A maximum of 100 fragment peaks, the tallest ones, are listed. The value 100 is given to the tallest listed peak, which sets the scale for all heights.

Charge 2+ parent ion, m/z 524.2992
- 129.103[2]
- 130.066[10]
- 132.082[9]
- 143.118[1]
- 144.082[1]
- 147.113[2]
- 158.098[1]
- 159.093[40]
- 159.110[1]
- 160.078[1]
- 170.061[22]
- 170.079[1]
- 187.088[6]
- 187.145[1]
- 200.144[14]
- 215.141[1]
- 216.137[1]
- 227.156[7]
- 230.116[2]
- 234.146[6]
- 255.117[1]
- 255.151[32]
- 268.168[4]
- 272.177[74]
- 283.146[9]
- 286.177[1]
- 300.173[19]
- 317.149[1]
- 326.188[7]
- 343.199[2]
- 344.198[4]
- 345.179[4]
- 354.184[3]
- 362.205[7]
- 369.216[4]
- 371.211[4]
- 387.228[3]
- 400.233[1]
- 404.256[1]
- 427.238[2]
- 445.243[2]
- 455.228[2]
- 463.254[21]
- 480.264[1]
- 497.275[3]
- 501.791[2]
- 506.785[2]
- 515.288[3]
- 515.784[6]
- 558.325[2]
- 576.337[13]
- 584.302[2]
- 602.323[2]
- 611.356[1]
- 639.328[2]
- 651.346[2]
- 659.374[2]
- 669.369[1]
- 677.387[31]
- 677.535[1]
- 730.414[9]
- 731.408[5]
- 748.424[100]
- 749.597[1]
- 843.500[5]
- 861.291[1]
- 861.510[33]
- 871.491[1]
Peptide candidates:
- WLATLTQSK, probability 99%
Modifications: none | Theoretical neutral mass: 1046.5760 Da | Mass error: +7.4 ppm | Matched intensity: 71% | Cleavages seen: 8 of 8 | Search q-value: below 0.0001 | Protein: Periplasmic chaperone PpiD (C3Y92_03140, A0A4P6HMG5) | Position in protein: 600-608 | Residues the ladder does not order: none
What each peak is: 129.103: y1-H2O; 147.113: y1; 159.093: imm(W); 187.145: internal TL-CO; 215.141: internal TL; 216.137: y2-H2O; 230.116: internal TQ; 234.146: y2; 268.168: internal LAT-H2O; 272.177: a2; 286.177: internal LAT; 300.173: b2; 317.149: internal TQS; 343.199: internal LTQ; 344.198: y3-H2O; 345.179: y3-NH3; 362.205: y3; 371.211: b3; 387.228: internal ATLT; 445.243: y4-H2O; 463.254: y4; 515.288: parent-H2O(2+); 515.784: parent-NH3(2+); 558.325: y5-H2O; 576.337: y5; 659.374: y6-H2O; 677.387: y6; 730.414: y7-H2O; 748.424: y7; 843.500: y8-H2O; 861.510: y8

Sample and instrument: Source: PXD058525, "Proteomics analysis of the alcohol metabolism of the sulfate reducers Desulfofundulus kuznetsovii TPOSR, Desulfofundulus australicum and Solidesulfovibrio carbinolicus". Label-free proteomics of sulfate-reducing bacteria grown on different alcohols as electron donors, with lactate as a non-alcohol control, to identify the alcohol dehydrogenases and aldehyde oxidoreductases used. Desulfofundulus kuznetsovii TPOSR was grown on methanol, ethanol, propanediols, butanol, pentanol and heptanol, with and without cobalt and vitamin B12. Desulfofundulus australicum and Solidesulfovibrio carbinolicus were grown on methanol, ethanol and lactate, in biological triplicates. Sample details: material: cells; genotype: wild type; treatment: electron donor: ethanol; dose: 20 mM; medium: sulfate basal medium with cobalt and vitamin B12; time: mid-exponential phase. Proteins were cut into peptides with trypsin. Fragmentation was carried out by HCD, with Orbitrap Exploris 480 as the instrument.